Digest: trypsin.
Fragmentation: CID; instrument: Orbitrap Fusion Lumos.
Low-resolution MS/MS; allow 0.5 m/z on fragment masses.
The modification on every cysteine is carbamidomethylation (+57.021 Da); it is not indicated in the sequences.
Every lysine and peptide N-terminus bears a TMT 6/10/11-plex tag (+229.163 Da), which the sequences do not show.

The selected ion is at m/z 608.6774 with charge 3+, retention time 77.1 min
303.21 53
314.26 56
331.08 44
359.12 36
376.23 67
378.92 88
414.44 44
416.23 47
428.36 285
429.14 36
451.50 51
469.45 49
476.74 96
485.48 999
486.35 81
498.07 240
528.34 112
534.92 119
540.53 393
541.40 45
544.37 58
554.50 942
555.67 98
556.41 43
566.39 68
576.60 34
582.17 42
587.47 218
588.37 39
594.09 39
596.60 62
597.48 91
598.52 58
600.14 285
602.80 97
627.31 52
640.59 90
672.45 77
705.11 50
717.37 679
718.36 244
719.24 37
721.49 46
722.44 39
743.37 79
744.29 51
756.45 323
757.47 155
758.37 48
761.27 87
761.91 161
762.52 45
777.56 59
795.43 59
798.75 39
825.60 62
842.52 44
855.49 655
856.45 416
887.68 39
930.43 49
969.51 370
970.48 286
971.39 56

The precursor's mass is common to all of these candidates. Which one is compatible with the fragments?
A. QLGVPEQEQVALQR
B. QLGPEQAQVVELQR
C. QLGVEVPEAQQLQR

Chosen: C (QLGVEVPEAQQLQR). Matching b and y ions: 6 for A, 5 for B and 12 for C.

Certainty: 0.99
Assigned peaks:
y2 303.21
y3 416.23
y4 544.37
y5 672.45
y6 743.37
y8 969.51
y8^2 485.48
y9^2 534.92
b3 528.34
b4 627.31
b5 756.45
b5^2 378.92
b6 855.49
b12^2 761.91
p-18^3 602.80
b5 M+1 757.47
b6 M+1 856.45
y8 M+1 970.48